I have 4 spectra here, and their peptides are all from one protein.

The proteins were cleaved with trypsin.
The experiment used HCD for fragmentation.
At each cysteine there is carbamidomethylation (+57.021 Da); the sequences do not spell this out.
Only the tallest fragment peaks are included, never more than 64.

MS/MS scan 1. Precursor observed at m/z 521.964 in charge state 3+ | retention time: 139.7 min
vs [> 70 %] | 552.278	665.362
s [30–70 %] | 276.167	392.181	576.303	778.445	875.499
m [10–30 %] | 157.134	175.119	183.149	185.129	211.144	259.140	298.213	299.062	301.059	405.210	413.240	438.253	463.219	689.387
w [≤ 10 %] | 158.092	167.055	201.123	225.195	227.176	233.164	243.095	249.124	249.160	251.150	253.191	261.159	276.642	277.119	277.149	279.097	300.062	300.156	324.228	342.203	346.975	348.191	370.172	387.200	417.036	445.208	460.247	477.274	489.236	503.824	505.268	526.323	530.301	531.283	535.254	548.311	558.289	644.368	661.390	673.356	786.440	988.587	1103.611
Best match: LAIYDIPLLFETR 0.99
Peak identities:
* 665.362 = y5
* 552.278 = y4
* 875.499 = y7
* 276.167 = y2
* 576.303 = b5
* 392.181 = internal IYD
* 778.445 = y6
* 185.129 = b2
* 405.210 = y3
* 183.149 = internal IP-CO
* 211.144 = internal IP
* 463.219 = internal AIYD
* 157.134 = a2
* 689.387 = b6
* 175.119 = y1
* 298.213 = b3
* 438.253 = y7(2+)
* 259.140 = y2-NH3
* 1103.611 = y9
* 279.097 = internal YD
* 324.228 = internal IPL
* 786.440 = b7
* 548.311 = a5
* 558.289 = b5-H2O
* 233.164 = internal LF-CO
* 158.092 = y1-NH3
* 661.390 = a6
* 535.254 = y4-NH3
* 505.268 = internal IYDI
* 249.124 = internal FE-CO
* 387.200 = y3-H2O
* 988.587 = y8
* 227.176 = internal LL
* 489.236 = internal YDIP
* 261.159 = internal LF
* 277.119 = internal FE
* 276.642 = y4(2+)
* 348.191 = internal AIY

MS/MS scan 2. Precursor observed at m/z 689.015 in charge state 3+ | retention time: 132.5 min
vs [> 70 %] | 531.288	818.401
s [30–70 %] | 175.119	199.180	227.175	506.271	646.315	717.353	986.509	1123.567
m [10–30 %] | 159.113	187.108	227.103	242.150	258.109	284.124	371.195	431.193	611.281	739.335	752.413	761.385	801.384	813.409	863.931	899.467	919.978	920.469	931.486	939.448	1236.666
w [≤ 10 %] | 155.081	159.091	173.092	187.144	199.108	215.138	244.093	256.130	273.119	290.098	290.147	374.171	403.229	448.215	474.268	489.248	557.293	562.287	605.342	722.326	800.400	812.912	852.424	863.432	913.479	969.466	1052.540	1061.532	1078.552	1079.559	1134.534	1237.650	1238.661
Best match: SVIQEFGPEFLTADGALDR 0.99
Peak identities:
* 818.401 = y8
* 531.288 = y5
* 646.315 = y6
* 717.353 = y7
* 175.119 = y1
* 931.486 = y9
* 187.108 = b2
* 242.150 = internal IQ
* 159.113 = a2
* 227.103 = internal PE
* 761.385 = b7
* 284.124 = internal GPE
* 431.193 = internal EFGP
* 258.109 = internal QE
* 371.195 = internal IQE
* 374.171 = internal PEF
* 474.268 = y4
* 403.229 = y3
* 557.293 = b5
* 969.466 = b9-H2O
* 913.479 = y9-H2O
* 215.138 = internal LT
* 155.081 = internal GP
* 1061.532 = y10-NH3
* 187.144 = internal LT-CO
* 273.119 = y2-NH3
* 244.093 = internal ADG
* 173.092 = internal TA
* 199.108 = internal PE-CO
* 1078.552 = y10
* 290.147 = y2
Likely co-fragmented peptide: ILLTSSDVIHSFFVPSFR, charge 3, m/z 689.04; its peaks: b2 227.175, y4 506.271, y5 605.342, y6 752.413, y8 986.509, y9 1123.567

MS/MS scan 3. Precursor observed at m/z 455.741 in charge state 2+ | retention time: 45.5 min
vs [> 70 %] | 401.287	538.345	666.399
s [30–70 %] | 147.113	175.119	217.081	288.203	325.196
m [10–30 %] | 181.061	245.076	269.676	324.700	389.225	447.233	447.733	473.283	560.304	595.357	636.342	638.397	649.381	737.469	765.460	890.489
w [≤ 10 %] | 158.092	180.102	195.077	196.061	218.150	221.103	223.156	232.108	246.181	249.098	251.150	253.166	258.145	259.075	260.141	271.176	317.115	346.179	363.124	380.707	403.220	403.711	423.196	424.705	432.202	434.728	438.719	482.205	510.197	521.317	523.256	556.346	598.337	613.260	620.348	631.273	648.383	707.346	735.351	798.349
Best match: DEQHLLR 0.99
Peak identities:
* 666.399 = y5
* 538.345 = y4
* 401.287 = y3
* 175.119 = y1
* 288.203 = y2
* 217.081 = a2
* 649.381 = y5-NH3
* 269.676 = y4(2+)
* 245.076 = b2
* 389.225 = y6-H2O(2+)
* 510.197 = b4
* 158.092 = y1-NH3
* 521.317 = y4-NH3
* 251.150 = internal HL
* 271.176 = y2-NH3
* 223.156 = internal HL-CO

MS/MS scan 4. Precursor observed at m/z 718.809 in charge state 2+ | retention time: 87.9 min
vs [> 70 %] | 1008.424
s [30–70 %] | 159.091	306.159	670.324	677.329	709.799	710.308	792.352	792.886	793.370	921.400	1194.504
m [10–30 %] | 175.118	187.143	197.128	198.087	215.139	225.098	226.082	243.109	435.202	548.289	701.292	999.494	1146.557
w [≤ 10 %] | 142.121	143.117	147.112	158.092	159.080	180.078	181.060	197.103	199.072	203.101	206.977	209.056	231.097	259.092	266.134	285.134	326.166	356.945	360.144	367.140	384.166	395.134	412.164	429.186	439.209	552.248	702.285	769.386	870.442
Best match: QNWSEDEIEMR 0.99
Peak identities:
* 1008.424 = y8
* 792.352 = y6
* 1194.504 = y9
* 159.091 = imm(W)
* 306.159 = y2
* 921.400 = y7
* 677.329 = y5
* 709.799 = precursor-H2O(2+)
* 225.098 = b2-H2O
* 175.118 = y1
* 435.202 = y3
* 548.289 = y4
* 243.109 = b2
* 226.082 = b2-NH3
* 412.164 = b3-NH3
* 429.186 = b3
* 158.092 = y1-NH3

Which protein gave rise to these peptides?
Dephospho-CoA kinase (coaE, Q6MIK8, Bdellovibrio bacteriovorus).

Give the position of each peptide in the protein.
SVIQEFGPEFLTADGALDR (48-66), LAIYDIPLLFETR (109-121), QNWSEDEIEMR (146-156), DEQHLLR (179-185).

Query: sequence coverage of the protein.
The coverage comes to 50 of 201 residues, or 25%.